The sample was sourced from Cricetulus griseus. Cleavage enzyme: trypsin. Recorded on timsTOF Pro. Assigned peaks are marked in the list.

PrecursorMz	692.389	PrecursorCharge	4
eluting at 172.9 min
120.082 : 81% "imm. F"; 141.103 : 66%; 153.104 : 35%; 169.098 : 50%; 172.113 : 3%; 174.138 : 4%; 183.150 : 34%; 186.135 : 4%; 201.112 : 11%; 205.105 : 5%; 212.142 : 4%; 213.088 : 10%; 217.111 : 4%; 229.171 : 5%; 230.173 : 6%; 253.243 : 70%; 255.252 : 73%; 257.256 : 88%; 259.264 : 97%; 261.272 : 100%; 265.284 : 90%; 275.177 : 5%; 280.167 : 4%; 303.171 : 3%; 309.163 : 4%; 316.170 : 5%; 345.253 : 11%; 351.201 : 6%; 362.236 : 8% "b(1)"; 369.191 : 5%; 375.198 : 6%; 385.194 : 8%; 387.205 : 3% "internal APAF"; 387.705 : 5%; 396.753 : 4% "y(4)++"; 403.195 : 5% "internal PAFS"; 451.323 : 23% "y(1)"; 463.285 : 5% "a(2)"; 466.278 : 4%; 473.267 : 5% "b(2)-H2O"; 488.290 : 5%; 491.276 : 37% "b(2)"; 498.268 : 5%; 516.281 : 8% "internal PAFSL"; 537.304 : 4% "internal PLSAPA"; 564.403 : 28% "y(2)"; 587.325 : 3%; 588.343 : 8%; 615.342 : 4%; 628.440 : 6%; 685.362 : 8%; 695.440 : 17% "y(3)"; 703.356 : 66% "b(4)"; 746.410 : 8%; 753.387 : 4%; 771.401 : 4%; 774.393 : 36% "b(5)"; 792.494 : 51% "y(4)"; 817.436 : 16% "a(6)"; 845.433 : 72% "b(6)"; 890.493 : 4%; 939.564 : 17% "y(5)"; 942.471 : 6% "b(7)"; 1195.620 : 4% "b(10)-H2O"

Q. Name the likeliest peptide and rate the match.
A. [+304.2071]-GEPDAAPLSAPAFSLVFPMLK[+304.2071] [99%]

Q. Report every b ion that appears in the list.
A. b1, b2, b4, b5, b6 and b7.

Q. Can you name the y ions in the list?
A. y1, y2, y3, y4 and y5.

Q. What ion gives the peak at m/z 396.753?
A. At m/z 396.753: y(4)++, corresponding to the last 4 residues (PMLK), charge 2+.

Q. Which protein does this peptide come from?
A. Translational activator GCN1 (I79_001227, G3GU75), residues 969 to 989 (not unique: other genes encoding it, 2).